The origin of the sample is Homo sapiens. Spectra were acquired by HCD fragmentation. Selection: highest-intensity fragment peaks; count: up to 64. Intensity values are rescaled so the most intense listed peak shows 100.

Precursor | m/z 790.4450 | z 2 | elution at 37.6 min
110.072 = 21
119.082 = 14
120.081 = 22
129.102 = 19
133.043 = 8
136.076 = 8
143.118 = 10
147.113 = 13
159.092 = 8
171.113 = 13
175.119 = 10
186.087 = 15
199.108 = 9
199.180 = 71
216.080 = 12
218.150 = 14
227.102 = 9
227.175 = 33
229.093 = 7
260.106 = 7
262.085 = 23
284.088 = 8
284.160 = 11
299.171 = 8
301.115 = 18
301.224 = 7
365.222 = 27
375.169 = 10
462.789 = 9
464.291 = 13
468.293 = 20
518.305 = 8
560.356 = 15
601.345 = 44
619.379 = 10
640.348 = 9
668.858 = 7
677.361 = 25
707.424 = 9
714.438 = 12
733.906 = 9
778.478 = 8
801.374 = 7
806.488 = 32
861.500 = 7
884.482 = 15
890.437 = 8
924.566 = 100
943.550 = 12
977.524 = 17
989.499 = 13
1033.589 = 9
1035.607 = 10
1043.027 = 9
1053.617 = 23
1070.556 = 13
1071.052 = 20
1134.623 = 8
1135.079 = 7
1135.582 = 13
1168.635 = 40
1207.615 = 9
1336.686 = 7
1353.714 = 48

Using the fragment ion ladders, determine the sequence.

Precursor m/z = 790.4450, charge = 2+, neutral mass = 1578.875 Da.

y ions in order from the C-terminus, measured from water plus a proton (19.018):
y1 147.113: +128.095 = K
y2 218.150: +71.037 = A
y3 365.222: +147.072 = F
y4 464.291: +99.069 = V
y5 601.345: +137.054 = H
y 924.566: +323.221 = a gap of unknown composition
y 1053.617: +129.051 = E
y 1168.635: +115.018 = D
y 1353.714: +185.079 = possibly A + N, or G + Q (order not shown)
Difference between MH+ and the last y ion: 226.17 = a gap consistent with L/I + L/I

From these steps alone: [226.17 Da][185.079 Da]DE[323.221 Da]HVFAK.

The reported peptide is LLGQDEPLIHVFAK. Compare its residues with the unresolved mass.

- LL: calculated 226.168, observed 226.17
- GQ: calculated 185.080, observed 185.079
- PLI: calculated 323.221, observed 323.221
Whole peptide: calculated 1578.877 Da, measured 1578.875.

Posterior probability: 99%
Annotation:
- imm(H), 110.072
- imm(F), 120.081
- y(1)-H2O, 129.102
- int LG-CO, 143.118
- y(1), 147.113
- int LG, 171.113
- int GQ, 186.087
- int EP-CO, 199.108
- a(2), 199.180
- y(2), 218.150
- int EP, 227.102
- b(2), 227.175
- int LGQ, 299.171
- int GQD, 301.115
- y(3), 365.222
- y(8)++, 462.789
- y(4), 464.291
- y(9)-H2O++, 518.305
- int PLIHV, 560.356
- y(5), 601.345
- y(12)++, 677.361
- int PLIHVF, 707.424
- y(13)++, 733.906
- y(8), 924.566
- y(9)-H2O, 1035.607
- y(9), 1053.617
- y(10), 1168.635
- y(12)-NH3, 1336.686
- y(12), 1353.714